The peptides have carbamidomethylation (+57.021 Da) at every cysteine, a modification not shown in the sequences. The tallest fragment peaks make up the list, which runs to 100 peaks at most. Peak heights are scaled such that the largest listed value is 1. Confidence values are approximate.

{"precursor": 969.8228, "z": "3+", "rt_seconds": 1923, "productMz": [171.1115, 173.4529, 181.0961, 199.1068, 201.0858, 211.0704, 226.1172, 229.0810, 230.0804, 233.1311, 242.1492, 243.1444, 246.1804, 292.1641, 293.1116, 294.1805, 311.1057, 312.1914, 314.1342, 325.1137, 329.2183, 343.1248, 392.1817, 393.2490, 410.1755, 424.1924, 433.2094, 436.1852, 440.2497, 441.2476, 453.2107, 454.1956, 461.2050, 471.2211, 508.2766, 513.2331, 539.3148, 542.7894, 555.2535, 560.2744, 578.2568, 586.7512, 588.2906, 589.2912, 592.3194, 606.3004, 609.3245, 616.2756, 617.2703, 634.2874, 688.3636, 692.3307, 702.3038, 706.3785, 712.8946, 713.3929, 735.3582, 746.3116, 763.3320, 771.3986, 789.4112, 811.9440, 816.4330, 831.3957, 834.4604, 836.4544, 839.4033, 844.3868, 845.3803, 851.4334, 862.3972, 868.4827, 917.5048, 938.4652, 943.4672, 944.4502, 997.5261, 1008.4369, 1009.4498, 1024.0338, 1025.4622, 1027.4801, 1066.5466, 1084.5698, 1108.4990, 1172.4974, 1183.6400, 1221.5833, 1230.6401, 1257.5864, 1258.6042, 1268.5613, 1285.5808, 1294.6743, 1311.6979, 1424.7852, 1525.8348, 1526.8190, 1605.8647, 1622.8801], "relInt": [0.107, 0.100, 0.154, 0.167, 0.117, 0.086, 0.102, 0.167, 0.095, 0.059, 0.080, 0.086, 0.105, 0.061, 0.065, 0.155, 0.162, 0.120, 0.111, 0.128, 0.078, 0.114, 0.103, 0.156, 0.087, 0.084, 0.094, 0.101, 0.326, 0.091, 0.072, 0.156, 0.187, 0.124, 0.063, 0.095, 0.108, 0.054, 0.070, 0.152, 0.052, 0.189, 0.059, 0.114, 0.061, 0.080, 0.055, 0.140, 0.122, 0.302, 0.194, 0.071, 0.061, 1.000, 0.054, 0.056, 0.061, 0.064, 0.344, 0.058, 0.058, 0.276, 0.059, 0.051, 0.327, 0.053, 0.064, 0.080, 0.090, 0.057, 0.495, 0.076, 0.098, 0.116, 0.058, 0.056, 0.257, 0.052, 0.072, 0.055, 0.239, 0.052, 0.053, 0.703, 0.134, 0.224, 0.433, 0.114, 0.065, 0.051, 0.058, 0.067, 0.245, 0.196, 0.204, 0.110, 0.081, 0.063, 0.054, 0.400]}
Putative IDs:
  [Delta:H(2)C(2)]-DSNKYEVYM[Oxidation]LPTLQVSYKPTDFVK: 0.90
PTMs: an acetaldehyde adduct on the N-terminus and oxidation on M9; Precursor error: +1.8 ppm; Intensity explained: 77%; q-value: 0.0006; Protein match: Major outer membrane protein (HMPREF0397_1003, D5RCR8); Neutral mass: 2906.447 Da
Identified fragments: 171.1115 -> int. PT-CO, 181.0961 -> int. PT-H2O, 199.1068 -> int. PT, 201.0858 -> a2, 211.0704 -> b2-H2O, 229.0810 -> b2, 242.1492 -> int. LQ, 243.1444 -> int. NK, 246.1804 -> y2, 292.1641 -> int. KY, 293.1116 -> int. YE, 294.1805 -> int. LPT-H2O, 311.1057 -> int. YM[Oxidation], 312.1914 -> int. LPT, 314.1342 -> int. PTD, 325.1137 -> b3-H2O, 343.1248 -> b3, 392.1817 -> int. YEV, 393.2490 -> y3, 410.1755 -> int. VYM[Oxidation], 424.1924 -> int. YM[Oxidation]L, 440.2497 -> int. PTLQ, 453.2107 -> b4-H2O, 454.1956 -> b4-NH3, 461.2050 -> int. PTDF, 471.2211 -> b4, 508.2766 -> y4, 513.2331 -> b8++, 542.7894 -> y9++, 560.2744 -> int. PTDFV, 586.7512 -> b9++, 592.3194 -> y10++, 609.3245 -> y5, 616.2756 -> b5-H2O, 634.2874 -> b5, 688.3636 -> y6-H2O, 706.3785 -> y6, 712.8946 -> y12++, 713.3929 -> y12++ 13C, 763.3320 -> b6, 811.9440 -> y14++, 844.3868 -> b7-H2O, 862.3972 -> b7, 868.4827 -> y15++, 997.5261 -> y8, 1008.4369 -> b8-NH3, 1025.4622 -> b8, 1066.5466 -> y9-H2O, 1084.5698 -> y9, 1108.4990 -> b9-CH4SO, 1172.4974 -> b9, 1183.6400 -> y10, 1221.5833 -> b10-CH4SO, 1257.5864 -> a10, 1268.5613 -> b10-NH3, 1285.5808 -> b10, 1294.6743 -> y11-NH3, 1311.6979 -> y11, 1424.7852 -> y12, 1525.8348 -> y13, 1605.8647 -> y14-NH3, 1622.8801 -> y14

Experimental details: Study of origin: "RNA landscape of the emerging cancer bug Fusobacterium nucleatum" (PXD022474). The sample was prepared from Fusobacterium nucleatum subsp. nucleatum ATCC 23726. Sample details: strain: ATCC 23726. The peptides result from digestion with trypsin. The fragmentation method was HCD, and the measurements were made on Orbitrap Fusion.